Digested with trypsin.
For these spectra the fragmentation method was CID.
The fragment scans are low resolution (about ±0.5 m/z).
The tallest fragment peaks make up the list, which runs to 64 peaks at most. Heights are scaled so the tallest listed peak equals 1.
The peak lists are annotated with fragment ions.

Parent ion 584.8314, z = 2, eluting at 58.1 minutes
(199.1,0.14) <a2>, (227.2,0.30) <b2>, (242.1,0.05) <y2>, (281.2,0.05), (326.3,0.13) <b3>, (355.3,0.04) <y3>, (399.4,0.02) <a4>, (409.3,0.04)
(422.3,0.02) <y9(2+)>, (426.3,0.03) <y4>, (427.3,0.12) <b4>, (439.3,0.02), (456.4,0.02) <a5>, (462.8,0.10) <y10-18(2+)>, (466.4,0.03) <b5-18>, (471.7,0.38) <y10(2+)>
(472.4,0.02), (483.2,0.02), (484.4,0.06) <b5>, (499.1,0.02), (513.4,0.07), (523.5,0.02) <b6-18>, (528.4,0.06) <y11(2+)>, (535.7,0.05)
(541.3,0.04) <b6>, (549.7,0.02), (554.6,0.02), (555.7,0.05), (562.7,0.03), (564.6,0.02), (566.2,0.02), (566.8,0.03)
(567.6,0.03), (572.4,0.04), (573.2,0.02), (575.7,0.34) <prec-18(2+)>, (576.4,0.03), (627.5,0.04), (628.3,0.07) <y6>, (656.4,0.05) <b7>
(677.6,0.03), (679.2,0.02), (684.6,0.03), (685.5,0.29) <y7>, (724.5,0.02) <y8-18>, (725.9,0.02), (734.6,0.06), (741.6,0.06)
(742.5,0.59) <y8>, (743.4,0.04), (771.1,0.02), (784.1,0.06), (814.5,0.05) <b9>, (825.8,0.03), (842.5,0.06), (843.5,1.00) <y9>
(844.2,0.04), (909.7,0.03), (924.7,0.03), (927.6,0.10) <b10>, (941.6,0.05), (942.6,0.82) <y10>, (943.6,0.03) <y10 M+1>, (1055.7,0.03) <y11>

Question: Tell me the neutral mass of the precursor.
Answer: 1167.648 Da, the result of (m/z minus 1.00728) times 2.

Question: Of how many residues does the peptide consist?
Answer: It has 12 residues.

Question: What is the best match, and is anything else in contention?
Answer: ILVTGGDSAIGR[Label:13C(6)15N(4)]
Estimated probability: 0.99

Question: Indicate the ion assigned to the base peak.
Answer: The peak at m/z 843.5 is the ion y9, which here means the last 9 residues (TGGDSAIGR), charge 1+.

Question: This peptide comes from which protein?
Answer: Oxidoreductase, short chain dehydrogenase/reductase family protein (NWMN_2229, A0A0H3KEP6), residues 51 to 62.

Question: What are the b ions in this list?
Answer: b2, b3, b4, b5, b6, b7, b9 and b10.